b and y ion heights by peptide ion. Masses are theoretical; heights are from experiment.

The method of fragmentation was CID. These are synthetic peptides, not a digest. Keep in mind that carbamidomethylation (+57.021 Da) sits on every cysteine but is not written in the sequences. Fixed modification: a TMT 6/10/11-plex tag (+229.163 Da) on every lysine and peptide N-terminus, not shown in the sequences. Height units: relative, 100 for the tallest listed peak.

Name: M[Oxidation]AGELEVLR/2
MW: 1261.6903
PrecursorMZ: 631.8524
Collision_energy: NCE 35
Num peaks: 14
288.203 6 y2
377.206 19 b1
387.271 100 y3
448.243 9 b2
505.264 4 b3
516.314 8 y4
634.307 7 b4
747.391 11 b5
758.441 7 y6
815.462 33 y7
876.433 75 b6
886.499 62 y8
975.502 29 b7
1088.586 29 b8

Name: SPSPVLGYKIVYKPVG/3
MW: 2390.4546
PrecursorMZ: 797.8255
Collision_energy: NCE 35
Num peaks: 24
272.160 2 y3
317.202 19 b1
501.287 8 b3
629.418 20 y4
681.450 14 y8(2+)
694.421 68 b9(2+)
697.408 17 b5
750.963 64 b10(2+)
762.981 39 y9(2+)
800.497 8 b11(2+)
810.492 12 b6
848.034 17 y11(2+)
867.514 15 b7
882.029 22 b12(2+)
891.550 25 y6
946.095 39 y13(2+)
989.611 7 y14(2+)
1004.634 17 y7
1030.577 7 b8
1038.137 100 y15(2+)
1060.658 14 b13(2+)
1361.892 2 y8
1581.977 3 y10
1599.987 2 b11

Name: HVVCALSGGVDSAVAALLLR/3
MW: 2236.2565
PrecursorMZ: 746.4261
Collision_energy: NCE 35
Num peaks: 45
288.203 17 y2
363.202 14 b4(2+)
398.720 24 b5(2+)
401.287 38 y3
413.779 7 y8(2+)
455.263 24 b6(2+)
457.295 3 y9(2+)
466.298 3 b2
498.779 21 b7(2+)
514.371 45 y4
527.289 14 b8(2+)
555.800 62 b9(2+)
565.366 10 b3
585.408 55 y5
605.334 69 b10(2+)
621.364 3 y13(2+)
656.445 59 y6
662.848 48 b11(2+)
664.880 17 y14(2+)
706.364 55 b12(2+)
721.422 24 y15(2+)
725.397 45 b4
755.514 69 y7
756.941 10 y16(2+)
791.416 90 b14(2+)
796.434 21 b5
826.551 97 y8
826.935 83 b15(2+)
836.956 3 y17(2+)
862.454 100 b16(2+)
886.490 3 y18(2+)
909.518 21 b6
913.583 21 y9
918.996 100 b17(2+)
936.025 3 y19(2+)
975.538 76 b18(2+)
996.550 14 b7
1028.610 59 y10
1032.080 38 b19(2+)
1053.571 3 b8
1110.593 3 b9
1127.678 7 y11
1184.700 10 y12
1241.721 14 y13
1328.753 10 y14

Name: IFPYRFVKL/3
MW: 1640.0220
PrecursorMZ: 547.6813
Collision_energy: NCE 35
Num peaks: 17
294.718 3 y3(2+)
343.254 29 b1
446.303 6 y5(2+)
453.774 43 b5(2+)
489.360 65 y2
490.323 89 b2
527.308 5 b6(2+)
527.834 14 y6(2+)
576.361 34 y7(2+)
587.375 4 b3
588.428 31 y3
649.895 100 y8(2+)
735.497 72 y4
750.439 20 b4
891.598 2 y5
1151.714 2 y7
1152.677 3 b7

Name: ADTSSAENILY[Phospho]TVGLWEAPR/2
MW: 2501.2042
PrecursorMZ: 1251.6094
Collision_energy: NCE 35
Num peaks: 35
416.234 48 b2
472.251 28 y4
517.282 20 b3
604.314 14 b4
658.331 63 y5
691.346 18 b5
692.837 8 y11(2+)
749.379 10 y12(2+)
762.383 34 b6
771.415 32 y6
806.400 2 y13(2+)
828.436 84 y7
891.426 47 b7
906.440 5 y15(2+)
927.505 28 y8
949.956 10 y16(2+)
993.472 24 y17(2+)
1005.469 61 b8
1028.552 72 y9
1043.996 16 y18(2+)
1101.509 16 y19(2+)
1118.553 100 b9
1231.637 84 b10
1271.582 40 y10
1384.666 51 y11
1474.666 37 b11
1497.750 28 y12
1575.714 2 b12
1611.793 49 y13
1674.782 25 b13
1731.804 13 b14
1811.873 30 y15
1844.888 41 b15
1898.905 8 y16
1985.937 7 y17

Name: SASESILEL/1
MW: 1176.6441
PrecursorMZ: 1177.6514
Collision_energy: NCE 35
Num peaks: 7
388.239 3 b2
475.271 5 b3
604.314 22 b4
691.346 42 b5
804.430 59 b6
917.514 71 b7
1046.557 100 b8